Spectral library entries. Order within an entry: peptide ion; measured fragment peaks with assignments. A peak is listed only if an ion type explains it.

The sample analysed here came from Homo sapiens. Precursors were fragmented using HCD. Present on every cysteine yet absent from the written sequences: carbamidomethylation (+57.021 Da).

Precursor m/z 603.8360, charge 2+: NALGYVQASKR
m/z 186.087; ab 24; assignment b2
m/z 281.160; ab 4; assignment b3-H2O
m/z 282.144; ab 4; assignment b3-NH3
m/z 299.171; ab 19; assignment b3
m/z 356.191; ab 6; assignment b4
m/z 390.246; ab 4; assignment y3
m/z 426.240; ab 3; assignment y7 2+
m/z 454.751; ab 11; assignment y8 2+
m/z 461.283; ab 10; assignment y4
m/z 511.293; ab 27; assignment y9 2+
m/z 519.252; ab 4; assignment b5
m/z 546.814; ab 6; assignment y10 2+
m/z 572.316; ab 3; assignment y5-NH3
m/z 589.343; ab 19; assignment y5
m/z 595.320; ab 8; assignment parent-NH3 2+
m/z 688.410; ab 27; assignment y6
m/z 851.472; ab 23; assignment y7
m/z 908.494; ab 100; assignment y8
m/z 1021.581; ab 31; assignment y9
Probability correct: 99%